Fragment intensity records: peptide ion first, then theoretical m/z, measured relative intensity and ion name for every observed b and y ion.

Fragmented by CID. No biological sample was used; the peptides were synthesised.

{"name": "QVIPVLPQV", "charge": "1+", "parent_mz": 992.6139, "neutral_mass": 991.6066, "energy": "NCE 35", "msms": [[341.218, 8, "b(3)"], [343.198, 36, "y(3)"], [438.271, 11, "b(4)"], [456.282, 15, "y(4)"], [537.340, 30, "b(5)"], [555.350, 1, "y(5)"], [650.424, 97, "b(6)"], [652.403, 100, "y(6)"], [747.476, 3, "b(7)"], [765.487, 20, "y(7)"], [864.555, 1, "y(8)"], [875.535, 9, "b(8)"]]}

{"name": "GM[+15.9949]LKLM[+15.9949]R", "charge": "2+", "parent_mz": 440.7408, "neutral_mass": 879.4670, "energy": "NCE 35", "msms": [[175.119, 22, "y(1)"], [205.064, 23, "b(2)"], [280.167, 2, "b(5)++"], [282.170, 4, "y(4)++"], [318.148, 15, "b(3)"], [322.154, 11, "y(2)"], [338.712, 28, "y(5)++"], [353.685, 100, "b(6)++"], [412.230, 42, "y(6)++"], [435.238, 45, "y(3)"], [446.243, 2, "b(4)"], [559.327, 12, "b(5)"], [563.333, 36, "y(4)"], [676.417, 43, "y(5)"], [706.363, 18, "b(6)"]]}

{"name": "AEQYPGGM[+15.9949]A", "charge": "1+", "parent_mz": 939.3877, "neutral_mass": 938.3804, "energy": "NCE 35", "msms": [[294.112, 1, "y(3)"], [329.146, 1, "b(3)"], [351.133, 1, "y(4)"], [448.186, 100, "y(5)"], [492.209, 1, "b(4)"], [589.262, 1, "b(5)"], [611.249, 22, "y(6)"], [646.283, 1, "b(6)"], [703.305, 5, "b(7)"], [739.308, 10, "y(7)"], [850.340, 25, "b(8)"], [868.351, 1, "y(8)"]]}

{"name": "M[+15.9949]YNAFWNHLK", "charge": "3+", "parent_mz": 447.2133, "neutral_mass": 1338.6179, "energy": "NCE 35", "msms": [[147.113, 4, "y(1)"], [256.153, 10, "y(4)++"], [260.197, 9, "y(2)"], [311.106, 6, "b(2)"], [349.193, 93, "y(5)++"], [397.256, 6, "y(3)"], [422.727, 32, "y(6)++"], [425.149, 12, "b(3)"], [458.245, 28, "y(7)++"], [496.186, 26, "b(4)"], [511.299, 23, "y(4)"], [515.267, 100, "y(8)++"], [540.721, 10, "b(8)++"], [596.799, 60, "y(9)++"], [597.263, 60, "b(9)++"], [643.254, 11, "b(5)"], [697.378, 36, "y(5)"], [829.334, 1, "b(6)"], [844.446, 4, "y(6)"], [943.377, 1, "b(7)"]]}

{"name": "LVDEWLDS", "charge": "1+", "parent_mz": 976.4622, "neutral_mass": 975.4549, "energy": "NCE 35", "msms": [[328.187, 4, "b(3)"], [334.161, 2, "y(3)"], [457.229, 5, "b(4)"], [520.240, 11, "y(4)"], [643.309, 42, "b(5)"], [649.283, 4, "y(5)"], [756.393, 67, "b(6)"], [764.310, 7, "y(6)"], [863.378, 1, "y(7)"], [871.420, 100, "b(7)"]]}

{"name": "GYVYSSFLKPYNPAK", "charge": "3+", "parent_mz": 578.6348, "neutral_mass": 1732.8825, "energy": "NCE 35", "msms": [[215.126, 1, "y(4)++"], [218.150, 1, "y(2)"], [221.092, 11, "b(2)"], [315.203, 1, "y(3)"], [320.160, 10, "b(3)"], [345.184, 2, "y(6)++"], [409.232, 2, "y(7)++"], [429.246, 1, "y(4)"], [465.774, 1, "y(8)++"], [483.224, 2, "b(4)"], [523.271, 2, "b(9)++"], [539.308, 1, "y(9)++"], [570.256, 1, "b(5)"], [582.824, 1, "y(10)++"], [592.309, 1, "y(5)"], [626.340, 14, "y(11)++"], [653.329, 1, "b(11)++"], [657.288, 1, "b(6)"], [689.362, 7, "y(6)"], [707.872, 88, "y(12)++"], [710.351, 1, "b(12)++"], [757.406, 100, "y(13)++"], [804.356, 1, "b(7)"], [817.457, 1, "y(7)"], [838.938, 1, "y(14)++"], [917.440, 2, "b(8)"], [930.541, 1, "y(8)"], [1045.535, 1, "b(9)"]]}

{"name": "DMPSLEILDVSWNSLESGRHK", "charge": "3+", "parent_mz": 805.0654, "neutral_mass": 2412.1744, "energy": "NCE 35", "msms": [[247.075, 2, "b(2)"], [249.151, 1, "y(4)++"], [284.172, 1, "y(2)"], [292.667, 1, "y(5)++"], [344.127, 1, "b(3)"], [357.188, 1, "y(6)++"], [431.159, 1, "b(4)"], [440.273, 1, "y(3)"], [457.246, 1, "y(8)++"], [497.294, 1, "y(4)"], [514.268, 1, "y(9)++"], [544.244, 1, "b(5)"], [584.326, 1, "y(5)"], [607.307, 1, "y(10)++"], [650.823, 2, "y(11)++"], [673.286, 2, "b(6)"], [700.357, 5, "y(12)++"], [713.369, 1, "y(6)"], [757.871, 7, "y(13)++"], [786.370, 5, "b(7)"], [814.413, 7, "y(14)++"], [826.453, 1, "y(7)"], [870.955, 6, "y(15)++"], [899.454, 2, "b(8)"], [913.485, 1, "y(8)"], [935.476, 22, "y(16)++"], [992.018, 5, "y(17)++"], [1014.481, 1, "b(9)"], [1027.528, 1, "y(9)"], [1035.534, 9, "y(18)++"], [1065.512, 1, "b(19)++"], [1084.061, 100, "y(19)++"], [1113.550, 1, "b(10)"], [1134.042, 1, "b(20)++"], [1149.581, 1, "y(20)++"], [1200.582, 1, "b(11)"], [1300.639, 1, "y(11)"], [1386.661, 1, "b(12)"], [1399.708, 1, "y(12)"], [1587.736, 1, "b(14)"]]}

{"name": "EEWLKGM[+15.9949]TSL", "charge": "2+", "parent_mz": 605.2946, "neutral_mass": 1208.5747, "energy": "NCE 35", "msms": [[219.134, 18, "y(2)"], [259.092, 12, "b(2)"], [320.182, 17, "y(3)"], [372.190, 1, "b(6)++"], [383.212, 1, "y(7)++"], [445.172, 18, "b(3)"], [467.217, 7, "y(4)"], [476.252, 45, "y(8)++"], [496.231, 2, "b(8)++"], [524.238, 42, "y(5)"], [539.747, 100, "b(9)++"], [558.256, 23, "b(4)"], [652.333, 97, "y(6)"], [686.351, 8, "b(5)"], [743.372, 2, "b(6)"], [765.417, 49, "y(7)"], [890.408, 11, "b(7)"], [951.497, 42, "y(8)"], [991.455, 14, "b(8)"], [1078.487, 5, "b(9)"], [1080.539, 1, "y(9)"]]}

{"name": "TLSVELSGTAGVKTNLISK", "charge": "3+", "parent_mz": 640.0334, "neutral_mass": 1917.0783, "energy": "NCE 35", "msms": [[215.139, 4, "b(2)"], [234.145, 1, "y(2)"], [287.682, 1, "y(5)++"], [302.171, 1, "b(3)"], [338.205, 1, "y(6)++"], [347.229, 1, "y(3)"], [401.239, 1, "b(4)"], [402.253, 1, "y(7)++"], [451.787, 1, "y(8)++"], [460.313, 1, "y(4)"], [480.298, 1, "y(9)++"], [515.816, 1, "y(10)++"], [530.282, 2, "b(5)"], [566.340, 2, "y(11)++"], [574.356, 1, "y(5)"], [594.851, 7, "y(12)++"], [622.348, 15, "b(13)++"], [672.872, 1, "b(14)++"], [675.404, 2, "y(6)"], [694.909, 8, "y(14)++"], [730.398, 2, "b(7)"], [759.430, 21, "y(15)++"], [786.436, 5, "b(16)++"], [787.420, 6, "b(8)"], [803.499, 3, "y(7)"], [808.965, 8, "y(16)++"], [842.978, 2, "b(17)++"], [852.481, 100, "y(17)++"], [886.494, 1, "b(18)++"], [888.467, 1, "b(9)"], [902.567, 2, "y(8)"], [909.023, 1, "y(18)++"], [959.504, 1, "b(10)"], [959.588, 1, "y(9)"], [1016.526, 1, "b(11)"], [1030.625, 1, "y(10)"], [1115.594, 1, "b(12)"], [1131.673, 1, "y(11)"], [1243.689, 1, "b(13)"]]}